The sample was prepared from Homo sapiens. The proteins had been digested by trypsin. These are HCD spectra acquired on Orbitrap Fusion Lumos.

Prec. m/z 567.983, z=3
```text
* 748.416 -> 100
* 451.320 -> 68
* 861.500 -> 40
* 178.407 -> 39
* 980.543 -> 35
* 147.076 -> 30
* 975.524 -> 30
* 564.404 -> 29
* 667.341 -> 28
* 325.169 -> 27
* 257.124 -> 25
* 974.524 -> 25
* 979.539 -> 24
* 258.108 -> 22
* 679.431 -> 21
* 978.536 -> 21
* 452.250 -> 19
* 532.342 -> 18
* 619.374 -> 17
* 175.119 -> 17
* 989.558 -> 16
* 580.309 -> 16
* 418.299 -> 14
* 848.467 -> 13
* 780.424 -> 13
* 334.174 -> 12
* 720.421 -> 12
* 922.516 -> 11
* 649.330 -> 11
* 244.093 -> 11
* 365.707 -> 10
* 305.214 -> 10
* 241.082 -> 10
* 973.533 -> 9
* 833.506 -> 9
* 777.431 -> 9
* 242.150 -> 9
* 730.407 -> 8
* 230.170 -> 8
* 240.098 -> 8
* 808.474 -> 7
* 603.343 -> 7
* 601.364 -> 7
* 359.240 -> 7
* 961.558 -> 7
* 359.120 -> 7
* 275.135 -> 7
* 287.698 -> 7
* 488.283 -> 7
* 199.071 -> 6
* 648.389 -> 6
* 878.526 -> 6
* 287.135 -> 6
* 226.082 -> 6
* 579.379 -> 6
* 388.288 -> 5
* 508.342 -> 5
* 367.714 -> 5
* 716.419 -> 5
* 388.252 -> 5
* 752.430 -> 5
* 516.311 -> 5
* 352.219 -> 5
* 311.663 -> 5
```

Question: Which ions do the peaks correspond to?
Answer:
y1: 451.320
y2: 564.404
y3: 679.431
y4: 808.474
y5: 922.516
b1: 452.250
b2: 580.309
b3: 667.341
b4: 780.424
b2-CH4SO: 516.311
b3-CH4SO: 603.343
b3-H2O: 649.330
a4: 752.430
NED internal: 359.120
cleaved tag: 305.214

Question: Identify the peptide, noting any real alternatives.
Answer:
#1 [TMTpro]-M[Oxidation]QSINEDLK[TMTpro] (0.99)